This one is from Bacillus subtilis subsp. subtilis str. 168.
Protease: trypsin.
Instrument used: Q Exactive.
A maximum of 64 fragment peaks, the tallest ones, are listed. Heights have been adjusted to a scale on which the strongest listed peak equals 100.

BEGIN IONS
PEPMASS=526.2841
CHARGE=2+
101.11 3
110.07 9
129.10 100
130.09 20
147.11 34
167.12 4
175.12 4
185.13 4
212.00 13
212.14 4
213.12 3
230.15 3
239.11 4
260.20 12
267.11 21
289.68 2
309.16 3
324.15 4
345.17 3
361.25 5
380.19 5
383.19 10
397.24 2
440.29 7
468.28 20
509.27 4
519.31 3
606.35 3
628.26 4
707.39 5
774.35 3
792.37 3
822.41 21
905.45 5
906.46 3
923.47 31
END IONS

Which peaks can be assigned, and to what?
  147.11 y1+
  260.20 y2+
  361.25 y3+
  519.31 y5+
  606.35 y6+
  707.39 y7+
  822.41 y8+
  923.47 y9+
  230.15 b2+
  345.17 b3+
  792.37 b8+
  905.45 b9+
  129.10 y1-H2O+
  130.09 y1-NH3+
  212.14 b2-H2O+
  213.12 b2-NH3+
  774.35 b8-H2O+
  101.11 a1+

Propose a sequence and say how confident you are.
1. KTDTSSATIK - very strong, 99%